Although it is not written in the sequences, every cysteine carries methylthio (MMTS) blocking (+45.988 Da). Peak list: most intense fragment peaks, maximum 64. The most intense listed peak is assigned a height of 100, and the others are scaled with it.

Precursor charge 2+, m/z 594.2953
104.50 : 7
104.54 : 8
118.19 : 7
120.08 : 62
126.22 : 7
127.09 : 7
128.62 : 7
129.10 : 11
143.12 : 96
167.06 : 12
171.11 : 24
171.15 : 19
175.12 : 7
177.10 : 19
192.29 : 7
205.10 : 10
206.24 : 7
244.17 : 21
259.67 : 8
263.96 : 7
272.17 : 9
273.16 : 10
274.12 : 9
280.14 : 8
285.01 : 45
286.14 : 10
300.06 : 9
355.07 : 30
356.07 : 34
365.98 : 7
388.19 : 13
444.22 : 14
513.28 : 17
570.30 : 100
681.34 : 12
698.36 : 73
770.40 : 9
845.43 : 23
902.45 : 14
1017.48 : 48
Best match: GLDGFQGPSGPR
Conf.: 0.99
Other contenders: none
Mods: none
Formula: C51H78N16O17
Monoisotopic mass: 1186.5731 Da
Matched intensity: 62%
Cleavages seen: 8 of 11
Organism: Mus musculus
Marked peaks: immonium F (120.08), a2 (143.12), b2 (171.11), y1 (175.12), internal GF-CO (177.10), internal GF (205.10), y2 (272.17), b3 (286.14), y5 (513.28), y6 (570.30), y7-NH3 (681.34), y7 (698.36), y8 (845.43), y9 (902.45), y10 (1017.48)

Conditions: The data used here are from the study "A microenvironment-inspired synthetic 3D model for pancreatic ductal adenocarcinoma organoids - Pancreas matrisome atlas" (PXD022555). Species sampled: Mus musculus. Atlas of the normal mouse pancreas matrisome, built to inform a synthetic 3D matrix for pancreatic ductal adenocarcinoma organoids. Extracellular matrix proteins from normal pancreata of 10 C57BL/6 mice were profiled by label-free LC-MS/MS. Experimental condition: strain: C57BL/6; material: pancreas; health: normal; extract: extracellular matrix proteins. The protein sample was treated with trypsin for digestion. Run on Q Exactive HF-X.